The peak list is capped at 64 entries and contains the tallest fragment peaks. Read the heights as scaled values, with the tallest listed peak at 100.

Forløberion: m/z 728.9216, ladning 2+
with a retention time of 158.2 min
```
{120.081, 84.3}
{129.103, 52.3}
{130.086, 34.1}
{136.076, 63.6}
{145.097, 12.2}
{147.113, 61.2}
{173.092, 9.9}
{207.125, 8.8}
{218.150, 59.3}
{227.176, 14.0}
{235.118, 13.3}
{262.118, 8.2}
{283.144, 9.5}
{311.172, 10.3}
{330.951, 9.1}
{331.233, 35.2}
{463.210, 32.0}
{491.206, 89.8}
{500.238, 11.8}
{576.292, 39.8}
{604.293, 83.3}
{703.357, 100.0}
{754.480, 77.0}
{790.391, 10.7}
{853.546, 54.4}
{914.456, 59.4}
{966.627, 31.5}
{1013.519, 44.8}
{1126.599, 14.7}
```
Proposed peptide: C(pyrocam)LPHIVPNVLLAK - leaning
Observed mass: 1455.829 Da
Labelled peaks:
```
{120.081, 84.3} (unknown)
{129.103, 52.3} (y1-H2O)
{130.086, 34.1} (y1-NH3)
{136.076, 63.6} (unknown)
{145.097, 12.2} (unknown)
{147.113, 61.2} (y1)
{173.092, 9.9} (unknown)
{207.125, 8.8} (PH-CO internal)
{218.150, 59.3} (y2)
{227.176, 14.0} (LL internal)
{235.118, 13.3} (PH internal)
{262.118, 8.2} (unknown)
{283.144, 9.5} (unknown)
{311.172, 10.3} (VPN internal)
{330.951, 9.1} (unknown)
{331.233, 35.2} (y3)
{463.210, 32.0} (a4)
{491.206, 89.8} (b4)
{500.238, 11.8} (unknown)
{576.292, 39.8} (a5)
{604.293, 83.3} (b5)
{703.357, 100.0} (b6)
{754.480, 77.0} (y7)
{790.391, 10.7} (unknown)
{853.546, 54.4} (y8)
{914.456, 59.4} (b8)
{966.627, 31.5} (y9)
{1013.519, 44.8} (b9)
{1126.599, 14.7} (b10)
```

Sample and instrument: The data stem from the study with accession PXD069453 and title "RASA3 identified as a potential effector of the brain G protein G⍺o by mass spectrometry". Origin (species): Mus musculus. Conditions of this sample: material: whole brain lysate immunoprecipitate; treatment: anti-Gαo IP, GDP; dose: 100 µM nucleotide; extract: gel plug in-gel tryptic digest. The proteins underwent trypsin digestion. The spectra were recorded on Q Exactive Plus.